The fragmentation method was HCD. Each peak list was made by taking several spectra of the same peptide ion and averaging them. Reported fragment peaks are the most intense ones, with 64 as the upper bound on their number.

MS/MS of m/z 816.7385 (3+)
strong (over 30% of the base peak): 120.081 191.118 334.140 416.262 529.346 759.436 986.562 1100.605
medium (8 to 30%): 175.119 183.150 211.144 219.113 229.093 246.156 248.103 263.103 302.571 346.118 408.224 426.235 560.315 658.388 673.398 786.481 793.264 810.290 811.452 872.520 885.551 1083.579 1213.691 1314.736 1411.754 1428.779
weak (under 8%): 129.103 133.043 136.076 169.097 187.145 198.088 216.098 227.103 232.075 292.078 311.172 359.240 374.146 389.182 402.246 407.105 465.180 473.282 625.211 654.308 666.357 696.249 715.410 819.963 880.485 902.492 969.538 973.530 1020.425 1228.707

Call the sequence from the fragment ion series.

The uncharged mass of the precursor at m/z 816.7385 (3+) is 2447.194 Da.

y series (read from the C-terminus; start 19.018, water plus a proton):
y1 175.119: +156.101 = R
y2 246.156: +71.037 = A
y3 359.240: +113.084 = L/I
y4 416.262: +57.022 = G
y5 529.346: +113.084 = L/I
y6 658.388: +129.042 = E
y7 759.436: +101.048 = T
y8 872.520: +113.084 = L/I
y9 986.562: +114.042 = N
y10 1100.605: +114.043 = N
y11 1213.691: +113.086 = L/I
y12 1314.736: +101.045 = T
y13 1428.779: +114.043 = N
Going from the last y ion to the whole peptide (MH+): 1019.42 = a gap that this step does not resolve

Beginning at a proton (1.007), read the b ions from the N-terminus:
b2 219.113: +218.106 = a mass that would fit A + F
b3 334.140: +115.027 = D
b4 465.180: +131.040 = M
b 625.211: +160.031 = a mass that would fit C + G
b 696.249: +71.038 = A
b 810.290: +114.041 = N
b 1020.425: +210.135 = a mass that would fit L/I + P

These steps get as far as [218.106 Da]DM[160.031 Da]AN[210.135 Da]NTLNNLTELGLAR, leaving the gaps open. Leu and Ile weigh the same, so both are written L.

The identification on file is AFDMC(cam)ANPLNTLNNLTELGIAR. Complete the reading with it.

AF weighs 218.106, for the gap of 218.106.
C(cam) weighs 160.031, for the gap of 160.031.
PL weighs 210.137, for the gap of 210.135.
The whole peptide comes to 2447.194 Da, against 2447.194 measured.

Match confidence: firm
Annotated peaks: 120.081 F immonium, 133.043 C(cam) immonium, 175.119 y1, 183.150 PL-CO internal, 191.118 a2, 198.088 NT-H2O internal, 211.144 PL internal, 216.098 NT internal, 219.113 b2, 229.093 NN internal, 232.075 C(cam)A internal, 246.156 y2, 263.103 FD internal, 292.078 MC(cam) internal, 334.140 b3, 346.118 C(cam)AN internal, 359.240 y3, 407.105 DMC(cam) internal, 416.262 y4, 426.235 PLNT internal, 465.180 b4, 529.346 y5, 625.211 b5, 658.388 y6, 696.249 b6, 759.436 y7, 793.264 b7-NH3, 810.290 b7, 811.452 y15-NH3++, 819.963 y15++, 872.520 y8, 969.538 y9-NH3, 986.562 y9, 1020.425 b9, 1083.579 y10-NH3, 1100.605 y10, 1213.691 y11, 1314.736 y12, 1411.754 y13-NH3, 1428.779 y13